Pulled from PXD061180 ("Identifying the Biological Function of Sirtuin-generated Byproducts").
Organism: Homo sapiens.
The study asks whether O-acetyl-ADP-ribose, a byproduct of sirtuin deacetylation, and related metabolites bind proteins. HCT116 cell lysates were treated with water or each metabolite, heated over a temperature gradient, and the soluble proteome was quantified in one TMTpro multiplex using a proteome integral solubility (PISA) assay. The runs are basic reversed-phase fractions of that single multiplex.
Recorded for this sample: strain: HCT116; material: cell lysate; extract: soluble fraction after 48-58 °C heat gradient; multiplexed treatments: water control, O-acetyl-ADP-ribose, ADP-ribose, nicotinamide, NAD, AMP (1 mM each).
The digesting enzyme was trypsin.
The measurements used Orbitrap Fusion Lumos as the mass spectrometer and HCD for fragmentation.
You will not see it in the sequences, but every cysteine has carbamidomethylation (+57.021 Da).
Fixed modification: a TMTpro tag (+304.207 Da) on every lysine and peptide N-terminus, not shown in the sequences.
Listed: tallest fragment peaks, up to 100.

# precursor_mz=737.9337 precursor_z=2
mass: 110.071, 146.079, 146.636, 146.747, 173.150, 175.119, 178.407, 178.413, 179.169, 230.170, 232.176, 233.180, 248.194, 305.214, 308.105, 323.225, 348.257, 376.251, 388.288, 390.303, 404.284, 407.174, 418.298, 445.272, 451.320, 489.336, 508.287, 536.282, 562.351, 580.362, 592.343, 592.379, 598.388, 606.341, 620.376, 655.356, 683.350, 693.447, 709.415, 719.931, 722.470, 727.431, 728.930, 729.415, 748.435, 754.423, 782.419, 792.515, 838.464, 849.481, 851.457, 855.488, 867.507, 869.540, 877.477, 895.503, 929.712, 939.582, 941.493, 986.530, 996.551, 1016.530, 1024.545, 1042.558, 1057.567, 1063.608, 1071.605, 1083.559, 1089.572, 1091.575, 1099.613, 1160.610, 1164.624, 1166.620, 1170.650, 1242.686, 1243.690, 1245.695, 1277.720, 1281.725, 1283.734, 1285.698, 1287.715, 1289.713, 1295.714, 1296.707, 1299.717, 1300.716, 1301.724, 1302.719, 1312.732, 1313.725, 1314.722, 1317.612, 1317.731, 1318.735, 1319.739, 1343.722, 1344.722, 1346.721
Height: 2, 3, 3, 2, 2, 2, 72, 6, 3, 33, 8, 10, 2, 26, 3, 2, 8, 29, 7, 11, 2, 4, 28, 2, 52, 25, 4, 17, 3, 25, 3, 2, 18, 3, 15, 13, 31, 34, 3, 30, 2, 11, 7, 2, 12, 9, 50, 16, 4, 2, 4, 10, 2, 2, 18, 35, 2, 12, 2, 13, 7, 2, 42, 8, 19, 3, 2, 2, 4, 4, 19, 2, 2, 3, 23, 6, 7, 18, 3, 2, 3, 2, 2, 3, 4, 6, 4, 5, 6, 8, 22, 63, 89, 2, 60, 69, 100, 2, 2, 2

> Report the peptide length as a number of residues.
The peptide has 7 residues.

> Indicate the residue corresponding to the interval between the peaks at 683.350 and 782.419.
The peaks are 99.069 apart, matching valine (V) with residue mass 99.068.

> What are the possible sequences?
- ACFVLEK (99%)

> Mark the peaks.
305.214 intact tag | 348.257 a1 | 376.251 b1 | 407.174 int(CFV) | 451.320 y1 | 508.287 a2 | 536.282 b2 | 562.351 y2-H2O | 580.362 y2 | 655.356 a3 | 683.350 b3 | 693.447 y3 | 728.930 prec-H2O²⁺ | 729.415 prec-NH3²⁺ | 754.423 a4 | 782.419 b4 | 792.515 y4 | 867.507 a5 | 895.503 b5 | 939.582 y5 | 996.551 a6 | 1024.545 b6 | 1099.613 y6

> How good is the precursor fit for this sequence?
A theoretical m/z of 737.9328 puts the error at +1.2 ppm.